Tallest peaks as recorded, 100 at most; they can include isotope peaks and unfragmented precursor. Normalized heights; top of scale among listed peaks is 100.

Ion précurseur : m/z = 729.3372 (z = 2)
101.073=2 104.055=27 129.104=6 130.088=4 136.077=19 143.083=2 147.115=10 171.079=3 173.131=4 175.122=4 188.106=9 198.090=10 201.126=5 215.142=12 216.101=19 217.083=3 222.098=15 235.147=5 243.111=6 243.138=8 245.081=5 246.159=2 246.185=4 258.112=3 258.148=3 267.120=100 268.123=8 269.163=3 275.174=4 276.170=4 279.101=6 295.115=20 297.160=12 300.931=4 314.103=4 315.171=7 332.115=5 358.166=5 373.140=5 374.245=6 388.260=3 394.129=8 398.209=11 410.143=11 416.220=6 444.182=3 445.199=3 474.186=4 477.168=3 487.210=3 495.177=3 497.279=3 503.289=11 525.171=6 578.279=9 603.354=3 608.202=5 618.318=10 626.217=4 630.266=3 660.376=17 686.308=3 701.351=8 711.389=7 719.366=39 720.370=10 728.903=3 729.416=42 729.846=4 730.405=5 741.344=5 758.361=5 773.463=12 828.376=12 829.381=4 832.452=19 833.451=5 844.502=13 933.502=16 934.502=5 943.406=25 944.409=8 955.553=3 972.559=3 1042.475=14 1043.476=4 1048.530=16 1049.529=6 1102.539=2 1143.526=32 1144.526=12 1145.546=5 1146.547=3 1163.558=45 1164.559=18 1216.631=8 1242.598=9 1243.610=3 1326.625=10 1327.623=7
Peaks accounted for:
101.07  imm(Q)
104.06  imm(M)
129.10  y1-H2O
130.09  y1-NH3
136.08  imm(Y)
147.12  y1
215.14  internal TI
217.08  internal DT
245.08  internal DE
246.19  y2
258.11  internal EQ
267.12  a2
268.12  a2 13C
279.10  internal YD
295.12  b2
314.10  internal DDT-H2O
332.12  internal DDT
373.14  internal DEQ
374.25  y3
394.13  internal YDD
410.14  b3
445.20  internal DDTI
474.19  internal TDEQ
495.18  internal YDDT
503.29  y4
525.17  b4
618.32  y5
626.22  b5
701.35  y6-H2O
719.37  y6
720.37  y6 13C
832.45  y7
833.45  y7 13C
933.50  y8
934.50  y8 13C
1048.53  y9
1049.53  y9 13C
1145.55  y10-H2O
1146.55  y10-H2O 13C
1163.56  y10
1164.56  y10 13C
1326.63  y11
1327.62  y11 13C
Best match: MYDDTITDEQVK
Confidence in the match: very strong
Modified residues: none | Calculated monoisotopic mass: 1456.6392 Da | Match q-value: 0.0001 | Observed mass: 1456.660 Da
Likely also present: NTVTVDSYGSGMAR/2 at m/z 729.35, with y1 175.12, b2 216.10, y2 246.16, b3 315.17, b4 416.22, y6 578.28, y7 741.34, y8 828.38, y9 943.41, y10 1042.48, y11 1143.53, y12 1242.60

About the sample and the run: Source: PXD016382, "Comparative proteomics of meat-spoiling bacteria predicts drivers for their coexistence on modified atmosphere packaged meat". Sample conditions: material: bacterial cells; medium: meat simulation medium; time: exponential growth phase. Protease: trypsin. Precursors were fragmented using HCD; instrument: Q Exactive HF-X.